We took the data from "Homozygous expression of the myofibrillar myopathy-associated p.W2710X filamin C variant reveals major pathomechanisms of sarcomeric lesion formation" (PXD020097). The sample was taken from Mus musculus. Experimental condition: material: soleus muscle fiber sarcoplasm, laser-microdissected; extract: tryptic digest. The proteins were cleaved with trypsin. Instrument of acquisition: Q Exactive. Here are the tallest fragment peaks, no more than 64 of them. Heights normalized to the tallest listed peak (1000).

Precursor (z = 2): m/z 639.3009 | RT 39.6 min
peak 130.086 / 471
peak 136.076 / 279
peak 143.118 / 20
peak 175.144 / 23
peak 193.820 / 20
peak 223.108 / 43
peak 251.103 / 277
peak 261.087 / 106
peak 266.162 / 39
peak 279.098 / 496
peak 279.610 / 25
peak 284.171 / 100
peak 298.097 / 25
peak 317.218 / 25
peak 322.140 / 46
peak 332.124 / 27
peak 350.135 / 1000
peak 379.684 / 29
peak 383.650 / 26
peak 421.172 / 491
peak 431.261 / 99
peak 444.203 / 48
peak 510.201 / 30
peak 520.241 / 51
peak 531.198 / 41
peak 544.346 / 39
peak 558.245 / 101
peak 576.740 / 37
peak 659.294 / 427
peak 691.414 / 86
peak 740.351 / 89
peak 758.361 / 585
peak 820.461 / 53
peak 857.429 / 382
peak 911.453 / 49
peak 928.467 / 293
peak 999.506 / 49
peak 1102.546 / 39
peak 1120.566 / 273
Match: (fo)-SYAAVVTNC(cam)HK
Assignment confidence: strong, 90%
Modified residues: formylation on the N-terminus and carbamidomethylation on C9
Calculated monoisotopic mass: 1276.5870 Da
Precursor mass error: +0.2 ppm
Cleavages seen: 8 of 10
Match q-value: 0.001
Measured neutral mass: 1276.587 Da
Ions assigned:
peak 130.086 / 471 = y1-17
peak 136.076 / 279 = imm(Y)
peak 143.118 / 20 = unknown
peak 175.144 / 23 = unknown
peak 193.820 / 20 = unknown
peak 223.108 / 43 = unknown
peak 251.103 / 277 = a2
peak 261.087 / 106 = b2-18
peak 266.162 / 39 = y2-18
peak 279.098 / 496 = b2
peak 279.610 / 25 = unknown
peak 284.171 / 100 = y2
peak 298.097 / 25 = int(C(cam)H)
peak 317.218 / 25 = unknown
peak 322.140 / 46 = a3
peak 332.124 / 27 = b3-18
peak 350.135 / 1000 = b3
peak 379.684 / 29 = y6^2
peak 383.650 / 26 = unknown
peak 421.172 / 491 = b4
peak 431.261 / 99 = unknown
peak 444.203 / 48 = y3
peak 510.201 / 30 = unknown
peak 520.241 / 51 = b5
peak 531.198 / 41 = unknown
peak 544.346 / 39 = unknown
peak 558.245 / 101 = y4
peak 576.740 / 37 = unknown
peak 659.294 / 427 = y5
peak 691.414 / 86 = unknown
peak 740.351 / 89 = y6-18
peak 758.361 / 585 = y6
peak 820.461 / 53 = unknown
peak 857.429 / 382 = y7
peak 911.453 / 49 = unknown
peak 928.467 / 293 = y8
peak 999.506 / 49 = y9
peak 1102.546 / 39 = unknown
peak 1120.566 / 273 = unknown